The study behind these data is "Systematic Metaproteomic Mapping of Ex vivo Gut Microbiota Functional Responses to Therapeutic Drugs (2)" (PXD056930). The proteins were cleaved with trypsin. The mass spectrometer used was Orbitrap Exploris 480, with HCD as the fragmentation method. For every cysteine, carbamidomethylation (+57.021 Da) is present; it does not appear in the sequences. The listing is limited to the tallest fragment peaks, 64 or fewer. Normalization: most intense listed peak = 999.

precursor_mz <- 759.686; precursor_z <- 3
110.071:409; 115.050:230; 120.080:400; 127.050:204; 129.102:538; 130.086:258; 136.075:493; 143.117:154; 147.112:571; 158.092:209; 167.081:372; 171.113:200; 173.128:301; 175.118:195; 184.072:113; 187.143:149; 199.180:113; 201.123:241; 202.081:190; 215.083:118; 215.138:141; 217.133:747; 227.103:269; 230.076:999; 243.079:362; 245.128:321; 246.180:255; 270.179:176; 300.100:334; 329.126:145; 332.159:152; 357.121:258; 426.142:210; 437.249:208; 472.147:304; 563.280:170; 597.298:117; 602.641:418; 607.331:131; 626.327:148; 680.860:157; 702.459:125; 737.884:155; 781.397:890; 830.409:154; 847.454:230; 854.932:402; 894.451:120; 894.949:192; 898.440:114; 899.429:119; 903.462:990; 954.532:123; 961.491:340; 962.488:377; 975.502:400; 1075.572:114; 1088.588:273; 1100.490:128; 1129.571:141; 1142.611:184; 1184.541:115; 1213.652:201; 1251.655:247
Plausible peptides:
1. [Gln->pyro-Glu]-QMGGDPFSNFASTHDKNTLVK (90%)
PTMs: cyclisation to pyroglutamate on the N-terminus | Explained intensity: 49% | Cleavages seen: 13 of 20 | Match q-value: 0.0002 | Observed mass: 2276.036 Da | Order not shown by the fragments: Q1-M2, S12-T13, H14-L19
Labelled peaks:
110.071 imm. H
120.080 imm. F
129.102 y1-H2O
130.086 y1-NH3
147.112 y1
215.083 a2
230.076 int(GGD)
243.079 b2
246.180 y2
300.100 b3
329.126 a4
332.159 int(PFS)
357.121 b4
472.147 b5
607.331 y11++
680.860 y12++
737.884 y13++
781.397 y14++
854.932 y15++
894.451 y16-H2O++
894.949 y16-NH3++
903.462 y16++
954.532 y8
1142.611 y10
1213.652 y11